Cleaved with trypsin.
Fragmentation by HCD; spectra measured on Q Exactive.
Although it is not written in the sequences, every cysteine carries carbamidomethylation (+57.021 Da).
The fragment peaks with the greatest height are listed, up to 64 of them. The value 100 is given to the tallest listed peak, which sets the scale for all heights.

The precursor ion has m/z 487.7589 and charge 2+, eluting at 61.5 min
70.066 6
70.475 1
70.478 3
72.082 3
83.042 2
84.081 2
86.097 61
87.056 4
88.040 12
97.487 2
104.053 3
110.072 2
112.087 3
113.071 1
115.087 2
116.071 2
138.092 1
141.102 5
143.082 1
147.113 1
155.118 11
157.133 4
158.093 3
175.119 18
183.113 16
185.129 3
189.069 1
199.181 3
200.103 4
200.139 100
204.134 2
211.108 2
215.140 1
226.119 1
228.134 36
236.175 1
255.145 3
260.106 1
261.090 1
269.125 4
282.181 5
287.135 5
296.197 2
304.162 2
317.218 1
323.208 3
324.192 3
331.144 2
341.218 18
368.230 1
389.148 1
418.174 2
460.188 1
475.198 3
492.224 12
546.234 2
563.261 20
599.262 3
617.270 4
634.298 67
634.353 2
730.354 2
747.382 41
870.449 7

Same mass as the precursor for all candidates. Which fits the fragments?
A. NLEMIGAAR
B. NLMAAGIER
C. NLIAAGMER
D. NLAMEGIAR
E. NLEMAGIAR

The answer is C. Count the b and y ions that match: 3 for A, 4 for B, 8 for C, 3 for D and 3 for E.

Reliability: 99%
Matched peaks:
- immonium L/I, 86.097
- a1, 87.056
- immonium M, 104.053
- immonium R-NH3, 112.087
- int(AA-CO), 115.087
- int(AA), 143.082
- int(IA-CO), 157.133
- y1-NH3, 158.093
- y1, 175.119
- int(IA), 185.129
- int(GM), 189.069
- int(AAG), 200.103
- a2, 200.139
- b2-NH3, 211.108
- b2, 228.134
- int(AGM), 260.106
- int(ME), 261.090
- y2-NH3, 287.135
- y2, 304.162
- b3-H2O, 323.208
- b3-NH3, 324.192
- int(AAGM), 331.144
- b3, 341.218
- int(AGME), 389.148
- y3-NH3, 418.174
- y4-NH3, 475.198
- y4, 492.224
- y5-NH3, 546.234
- y5, 563.261
- y6-NH3, 617.270
- y6, 634.298
- y7-NH3, 730.354
- y7, 747.382